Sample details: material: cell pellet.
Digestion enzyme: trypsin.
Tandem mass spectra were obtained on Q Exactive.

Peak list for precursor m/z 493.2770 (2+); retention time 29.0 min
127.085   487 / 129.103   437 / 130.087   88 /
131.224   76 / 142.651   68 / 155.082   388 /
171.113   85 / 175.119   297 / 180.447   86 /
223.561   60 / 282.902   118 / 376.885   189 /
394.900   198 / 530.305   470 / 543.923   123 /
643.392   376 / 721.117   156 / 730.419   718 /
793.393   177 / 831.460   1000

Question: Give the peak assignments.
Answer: 175.119 y1, 530.305 y4, 643.392 y5, 730.419 y6, 831.460 y7, 155.082 b2, 127.085 a2

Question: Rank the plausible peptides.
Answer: GPTSLNQIR (99%)

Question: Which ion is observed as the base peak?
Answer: The peak at m/z 831.460 is assigned to y7, which represents the last 7 residues (TSLNQIR), charge 1+.